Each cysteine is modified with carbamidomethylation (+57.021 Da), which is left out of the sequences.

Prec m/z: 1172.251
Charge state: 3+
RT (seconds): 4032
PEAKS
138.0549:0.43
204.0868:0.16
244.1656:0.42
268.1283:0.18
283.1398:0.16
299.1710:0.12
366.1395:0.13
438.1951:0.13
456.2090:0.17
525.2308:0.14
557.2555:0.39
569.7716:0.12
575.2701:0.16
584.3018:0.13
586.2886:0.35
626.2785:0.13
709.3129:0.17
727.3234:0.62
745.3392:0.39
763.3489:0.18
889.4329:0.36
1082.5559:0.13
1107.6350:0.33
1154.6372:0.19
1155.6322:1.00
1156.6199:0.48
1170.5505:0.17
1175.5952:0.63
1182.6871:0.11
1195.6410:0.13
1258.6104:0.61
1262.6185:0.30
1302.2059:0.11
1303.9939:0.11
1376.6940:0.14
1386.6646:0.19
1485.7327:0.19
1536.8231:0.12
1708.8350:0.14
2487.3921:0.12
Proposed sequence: STPSTSTTPTATQPTSLGQLAVQSPGQSNQTTNPK with an M+1 precursor (tentative, 60%)
Measured neutral mass: 3513.731 Da (M+1 peak)
Explained peaks: y2 244.1656; b3-H2O 268.1283; internal PGQ 283.1398; internal LGQ 299.1710; b5-H2O 456.2090; internal PSTSTT 575.2701; internal PTSLGQ 584.3018; y11 2+ 586.2886; b8-H2O 745.3392; b8 763.3489; y8 889.4329; y12 1258.6104; y13 1386.6646; y14 1485.7327

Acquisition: The sample originates from Homo sapiens. The sample: strain: SH-SY5Y; material: cells; genotype: tetracycline-inducible TrkA expression, induced; treatment: NGF, unstimulated control (SILAC mix); method: Q Exactive, triple SILAC labelling; extract: whole proteome, fractionated; silac time points: 0, 24, 48 h; fraction: F2. The digesting enzyme was trypsin. Fragmentation was carried out by HCD.